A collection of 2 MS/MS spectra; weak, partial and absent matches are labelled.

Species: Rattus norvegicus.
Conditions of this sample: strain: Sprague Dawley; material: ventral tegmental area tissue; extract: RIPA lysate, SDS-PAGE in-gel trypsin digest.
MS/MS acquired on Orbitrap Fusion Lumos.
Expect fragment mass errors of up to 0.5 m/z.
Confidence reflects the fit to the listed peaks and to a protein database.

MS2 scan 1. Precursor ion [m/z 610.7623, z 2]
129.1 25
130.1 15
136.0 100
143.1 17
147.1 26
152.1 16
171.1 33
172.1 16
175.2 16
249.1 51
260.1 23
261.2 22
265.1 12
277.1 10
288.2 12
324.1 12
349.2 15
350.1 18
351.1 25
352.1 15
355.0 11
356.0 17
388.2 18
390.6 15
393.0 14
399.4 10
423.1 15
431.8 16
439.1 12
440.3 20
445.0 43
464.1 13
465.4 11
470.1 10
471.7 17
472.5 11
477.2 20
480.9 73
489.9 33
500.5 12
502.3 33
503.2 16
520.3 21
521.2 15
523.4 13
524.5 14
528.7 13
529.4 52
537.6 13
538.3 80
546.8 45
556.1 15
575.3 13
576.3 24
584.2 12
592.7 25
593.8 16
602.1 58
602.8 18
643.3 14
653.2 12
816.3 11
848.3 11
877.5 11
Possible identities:
#1 (ac)-S(ph)CKPMEYLK, 0.50
#2 S(ph)GSNSGLDYIK, 0.20
Peak identities, assuming the first:
ion	m/z
y1-H2O	129.1
immonium Y	136.0
y1	147.1
y2	260.1
b3-H2O or y3	423.1
b4-H3PO4	440.3
precursor-H2O++	602.1

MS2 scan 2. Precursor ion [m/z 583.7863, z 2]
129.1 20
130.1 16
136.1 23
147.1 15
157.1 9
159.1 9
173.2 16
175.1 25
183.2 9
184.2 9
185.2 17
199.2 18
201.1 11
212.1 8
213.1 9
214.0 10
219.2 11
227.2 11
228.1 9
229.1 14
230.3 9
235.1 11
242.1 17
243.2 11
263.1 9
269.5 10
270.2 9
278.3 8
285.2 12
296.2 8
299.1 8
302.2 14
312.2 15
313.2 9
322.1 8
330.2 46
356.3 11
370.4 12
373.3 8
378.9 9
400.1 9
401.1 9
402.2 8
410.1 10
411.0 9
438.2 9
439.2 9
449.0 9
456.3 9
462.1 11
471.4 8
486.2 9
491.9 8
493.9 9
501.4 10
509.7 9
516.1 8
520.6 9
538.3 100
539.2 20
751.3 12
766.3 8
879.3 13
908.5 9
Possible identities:
#1 QLRAS(ph)DQLR, 0.75
Peak identities:
ion	m/z
y1-H2O	157.1
y1	175.1
a2	214.0
b2	242.1
b5-H3PO4	538.3
b5-H3PO4 M+1	539.2
b6	751.3
b7	879.3